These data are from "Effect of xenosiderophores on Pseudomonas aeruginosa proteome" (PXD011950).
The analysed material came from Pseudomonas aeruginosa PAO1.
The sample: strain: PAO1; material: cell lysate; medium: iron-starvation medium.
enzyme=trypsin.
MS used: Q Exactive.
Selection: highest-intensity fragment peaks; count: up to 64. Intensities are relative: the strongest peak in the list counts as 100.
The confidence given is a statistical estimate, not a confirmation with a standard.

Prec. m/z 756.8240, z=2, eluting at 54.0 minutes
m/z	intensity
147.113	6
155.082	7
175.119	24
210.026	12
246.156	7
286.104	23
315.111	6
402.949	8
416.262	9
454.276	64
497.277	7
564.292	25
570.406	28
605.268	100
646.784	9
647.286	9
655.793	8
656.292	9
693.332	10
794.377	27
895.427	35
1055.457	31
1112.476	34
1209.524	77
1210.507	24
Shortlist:
* DSTPGC(cam)TTEGQGFR (confidence 99%)
Modified residues: carbamidomethylation on C6 | Elemental formula: C60H93N19O25S | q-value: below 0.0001 | Protein's organism: Pseudomonas aeruginosa | Observed mass: 1511.633 Da
Assignments: y1 = 175.119, y5 = 564.292, y6 = 693.332, y7 = 794.377, y8 = 895.427, y9 = 1055.457, y10 = 1112.476, y11 = 1209.524, y11^2+ = 605.268, y12^2+ = 655.793, y12-H2O^2+ = 646.784, y12-NH3^2+ = 647.286, b3-H2O = 286.104, int(PG) = 155.082, int(PGC(cam)) = 315.111, y12^2+ 13C = 656.292